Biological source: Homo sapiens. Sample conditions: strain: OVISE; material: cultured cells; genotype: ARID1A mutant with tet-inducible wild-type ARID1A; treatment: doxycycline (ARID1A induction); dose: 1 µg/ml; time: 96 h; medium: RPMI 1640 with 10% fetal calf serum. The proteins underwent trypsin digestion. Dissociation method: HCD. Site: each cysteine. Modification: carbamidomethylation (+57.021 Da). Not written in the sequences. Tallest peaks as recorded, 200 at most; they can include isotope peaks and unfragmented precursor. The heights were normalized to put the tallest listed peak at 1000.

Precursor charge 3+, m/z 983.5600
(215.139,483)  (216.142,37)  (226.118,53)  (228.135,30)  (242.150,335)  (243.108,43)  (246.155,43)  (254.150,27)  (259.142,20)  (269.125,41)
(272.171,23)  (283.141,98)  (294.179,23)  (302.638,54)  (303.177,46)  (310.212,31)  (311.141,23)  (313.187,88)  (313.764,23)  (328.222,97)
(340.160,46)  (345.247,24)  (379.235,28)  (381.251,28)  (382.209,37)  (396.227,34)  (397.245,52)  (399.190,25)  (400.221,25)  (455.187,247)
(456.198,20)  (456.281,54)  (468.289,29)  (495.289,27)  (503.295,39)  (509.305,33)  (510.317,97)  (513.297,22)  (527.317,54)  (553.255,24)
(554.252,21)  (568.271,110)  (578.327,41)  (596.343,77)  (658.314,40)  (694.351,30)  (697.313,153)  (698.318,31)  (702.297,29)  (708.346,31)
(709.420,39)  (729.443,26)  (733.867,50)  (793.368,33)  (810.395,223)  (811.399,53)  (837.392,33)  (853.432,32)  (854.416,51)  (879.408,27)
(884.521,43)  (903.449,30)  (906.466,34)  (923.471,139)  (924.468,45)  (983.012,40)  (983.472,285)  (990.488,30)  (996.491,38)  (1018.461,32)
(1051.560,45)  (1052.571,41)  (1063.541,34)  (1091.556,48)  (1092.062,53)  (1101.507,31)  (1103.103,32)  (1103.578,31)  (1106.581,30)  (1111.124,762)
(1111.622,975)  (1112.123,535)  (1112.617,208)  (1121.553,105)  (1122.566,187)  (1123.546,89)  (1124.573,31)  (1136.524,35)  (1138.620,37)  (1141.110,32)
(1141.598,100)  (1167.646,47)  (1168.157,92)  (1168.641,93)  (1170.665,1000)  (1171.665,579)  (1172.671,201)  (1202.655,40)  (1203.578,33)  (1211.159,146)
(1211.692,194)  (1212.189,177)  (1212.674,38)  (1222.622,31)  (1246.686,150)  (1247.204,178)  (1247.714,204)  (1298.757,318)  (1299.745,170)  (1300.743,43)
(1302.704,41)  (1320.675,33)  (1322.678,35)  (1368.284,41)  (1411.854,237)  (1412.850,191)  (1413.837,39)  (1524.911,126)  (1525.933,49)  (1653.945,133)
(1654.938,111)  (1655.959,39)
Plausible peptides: {"TILQASLPQNDIEILKPVNMLLSIQR at M+1": "probable"}
PTMs: none
Chemical formula: C131H227N35O39S
Explained intensity: 63%
Protein's organism: Homo sapiens
Precursor neutral mass: 2947.658 Da (M+1 peak)
Order not shown by the fragments: T1-I2, P8-I12, P17-L22, S23-I24, Q25-R26
Fragment matches:
b2: 215.139
b2 iso1: 216.142
int(PQ): 226.118
int(LQ): 242.150
int(QN): 243.108
y2: 303.177
b3-H2O: 310.212
int(LQA): 313.187
b3: 328.222
int(PQN): 340.160
int(LQAS): 400.221
int(PQND): 455.187
b4: 456.281
y4: 503.295
b5-H2O: 509.305
b5: 527.317
int(PQNDI): 568.271
b6-H2O: 596.343
int(PQNDIE): 697.313
int(PQNDIE) iso1: 698.318
b7-H2O: 709.420
y19++: 1111.124
y19++ iso1: 1111.622
y19++ iso2: 1112.123
y19++ iso3: 1112.617
y20++: 1167.646
y20++ iso1: 1168.157
y10: 1170.665
y10 iso1: 1171.665
y10 iso2: 1172.671
y21-NH3++: 1202.655
y21++: 1211.159
y22++: 1246.686
y11: 1298.757
y12: 1411.854
y12 iso1: 1412.850
y13: 1524.911
y14: 1653.945
y14 iso1: 1654.938